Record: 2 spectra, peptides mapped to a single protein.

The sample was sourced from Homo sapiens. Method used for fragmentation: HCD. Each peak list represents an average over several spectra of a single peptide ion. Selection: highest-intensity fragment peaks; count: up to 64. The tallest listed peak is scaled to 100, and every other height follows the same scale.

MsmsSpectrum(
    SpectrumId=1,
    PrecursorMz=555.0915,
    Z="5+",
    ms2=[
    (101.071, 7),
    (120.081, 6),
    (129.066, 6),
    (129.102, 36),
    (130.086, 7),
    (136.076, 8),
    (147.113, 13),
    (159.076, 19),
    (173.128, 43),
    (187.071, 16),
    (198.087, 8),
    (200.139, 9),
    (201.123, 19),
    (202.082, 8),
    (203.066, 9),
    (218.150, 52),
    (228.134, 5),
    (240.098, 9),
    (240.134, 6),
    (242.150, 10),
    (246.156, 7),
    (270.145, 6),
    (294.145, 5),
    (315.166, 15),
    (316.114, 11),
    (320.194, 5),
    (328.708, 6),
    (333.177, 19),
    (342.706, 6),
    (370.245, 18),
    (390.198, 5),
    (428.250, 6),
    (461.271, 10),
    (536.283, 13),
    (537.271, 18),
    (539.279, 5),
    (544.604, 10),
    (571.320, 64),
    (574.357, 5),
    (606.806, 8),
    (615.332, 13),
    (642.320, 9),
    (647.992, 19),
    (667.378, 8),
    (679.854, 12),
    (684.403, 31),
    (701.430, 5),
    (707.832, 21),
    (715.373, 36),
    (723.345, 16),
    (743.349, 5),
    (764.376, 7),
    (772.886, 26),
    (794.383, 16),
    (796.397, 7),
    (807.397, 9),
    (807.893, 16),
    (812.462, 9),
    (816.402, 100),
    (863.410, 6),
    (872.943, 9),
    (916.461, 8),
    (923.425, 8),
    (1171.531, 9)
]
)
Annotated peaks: 147.113 y1 +K, 218.150 y2 +A, 333.177 y3 +D, 461.271 y4 +K, 574.357 y5 +L, 615.332 y11++, 679.854 y12++ +E, 715.373 y13++ +A, 772.886 y14++ +D, 816.402 y15++ +S, 544.604 y15+++, 872.943 y16++ +I, 916.461 y17++ +S, 370.245 b3 +KQI, 571.320 b5 +SN, 684.403 b6 +L, 342.706 b6++, 812.462 b7 +Q, 129.102 y1-H2O, 130.086 y1-NH3, 200.139 y2-H2O, 201.123 y2-NH3, 315.166 y3-H2O, 764.376 y14-NH3++, 807.397 y15-H2O++, 807.893 y15-NH3++, 240.134 b2-NH3, 120.081 b2-H2O++, 667.378 b6-NH3, 159.076 DA-CO internal, 187.071 DA internal, 202.082 SN internal, 203.066 SD internal, 228.134 NL internal, 242.150 QI internal, 316.114 DAE internal, 428.250 ISNL internal, 101.071 immonium Q
Proposed peptide: KQISNLQQSISDAEQRGENALKDAK (very high)

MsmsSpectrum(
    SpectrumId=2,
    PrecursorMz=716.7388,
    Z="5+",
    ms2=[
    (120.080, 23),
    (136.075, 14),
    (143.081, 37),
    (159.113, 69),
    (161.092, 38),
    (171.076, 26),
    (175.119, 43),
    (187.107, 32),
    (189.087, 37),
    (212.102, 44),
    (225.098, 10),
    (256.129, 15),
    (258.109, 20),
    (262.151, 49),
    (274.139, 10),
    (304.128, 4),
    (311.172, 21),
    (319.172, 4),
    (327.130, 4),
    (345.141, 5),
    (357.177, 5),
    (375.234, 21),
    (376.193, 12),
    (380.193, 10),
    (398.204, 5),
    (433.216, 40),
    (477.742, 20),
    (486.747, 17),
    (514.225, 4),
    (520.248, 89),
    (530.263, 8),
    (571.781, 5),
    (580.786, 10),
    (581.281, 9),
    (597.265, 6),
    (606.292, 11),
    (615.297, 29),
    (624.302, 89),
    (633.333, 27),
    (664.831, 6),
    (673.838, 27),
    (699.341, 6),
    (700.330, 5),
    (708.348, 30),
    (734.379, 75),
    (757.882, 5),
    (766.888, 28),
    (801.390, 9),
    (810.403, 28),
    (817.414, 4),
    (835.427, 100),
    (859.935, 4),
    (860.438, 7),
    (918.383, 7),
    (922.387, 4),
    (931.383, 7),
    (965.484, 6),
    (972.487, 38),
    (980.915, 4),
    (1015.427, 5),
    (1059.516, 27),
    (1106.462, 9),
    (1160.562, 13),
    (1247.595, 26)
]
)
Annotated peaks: 175.119 y1 +R, 262.151 y2 +S, 319.172 y3 +G, 376.193 y4 +G, 433.216 y5 +G, 520.248 y6 +S, 633.333 y7 +I, 734.379 y8 +T, 835.427 y9 +T, 972.487 y10 +H, 486.747 y10++, 1059.516 y11 +S, 530.263 y11++, 1160.562 y12 +T, 580.786 y12++, 1247.595 y13 +S, 624.302 y13++, 673.838 y14++ +V, 766.888 y16++ +VS, 810.403 y17++ +S, 859.935 y18++ +V, 965.484 y20++ +PN, 817.414 y9-H2O, 477.742 y10-H2O++, 571.781 y12-H2O++, 664.831 y14-H2O++, 708.348 y15-H2O++, 757.882 y16-H2O++, 801.390 y17-H2O++, 159.113 VS-CO internal, 161.092 ST-CO internal, 171.076 ST-H2O internal, 187.107 VS internal, 189.087 ST internal, 212.102 PN internal, 225.098 SH internal, 256.129 SVS-H2O internal, 274.139 SVS internal, 311.172 PNV internal, 398.204 PNVS internal, 581.281 y12++ isotope, 860.438 y18++ isotope
Proposed peptide: TLLEGEESRMSGEC[Carbamidomethyl]APNVSVSVSTSHTTISGGGSR (very high)

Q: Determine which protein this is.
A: Keratin, type II cytoskeletal 1 (KRT1, P04264).

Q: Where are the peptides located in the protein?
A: KQISNLQQSISDAEQRGENALKDAK (417-441), TLLEGEESRMSGECAPNVSVSVSTSHTTISGGGSR (484-518).

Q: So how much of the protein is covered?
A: 60 of 644 residues (9%).